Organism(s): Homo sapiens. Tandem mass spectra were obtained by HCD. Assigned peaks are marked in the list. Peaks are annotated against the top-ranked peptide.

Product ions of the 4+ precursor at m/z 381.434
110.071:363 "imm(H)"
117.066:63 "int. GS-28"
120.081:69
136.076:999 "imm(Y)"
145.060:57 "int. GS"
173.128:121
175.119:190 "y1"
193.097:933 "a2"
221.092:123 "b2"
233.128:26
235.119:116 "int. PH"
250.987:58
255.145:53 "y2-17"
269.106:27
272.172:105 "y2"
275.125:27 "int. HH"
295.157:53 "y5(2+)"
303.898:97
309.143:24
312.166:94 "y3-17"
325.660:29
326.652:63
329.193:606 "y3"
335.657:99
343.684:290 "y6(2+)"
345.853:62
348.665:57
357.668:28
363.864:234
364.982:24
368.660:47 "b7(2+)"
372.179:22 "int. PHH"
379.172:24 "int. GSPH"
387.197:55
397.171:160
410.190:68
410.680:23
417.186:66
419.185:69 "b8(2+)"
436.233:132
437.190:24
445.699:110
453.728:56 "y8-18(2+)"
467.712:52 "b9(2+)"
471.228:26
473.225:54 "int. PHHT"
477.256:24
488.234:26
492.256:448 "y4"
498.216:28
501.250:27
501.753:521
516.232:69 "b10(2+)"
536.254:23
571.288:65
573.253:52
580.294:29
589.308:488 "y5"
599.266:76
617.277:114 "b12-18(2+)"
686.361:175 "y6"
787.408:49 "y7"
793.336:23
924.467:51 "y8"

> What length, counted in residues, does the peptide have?
Its length is 14 residues.

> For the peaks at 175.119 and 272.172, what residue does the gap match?
Spacing 97.053 -> proline (P), residue mass 97.053.

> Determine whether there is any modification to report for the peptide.
None to report.

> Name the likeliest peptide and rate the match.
{"GYGSPHHTPPYGPR": 0.99}

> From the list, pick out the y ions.
y1, y2, y3, y4, y5, y6, y7 and y8.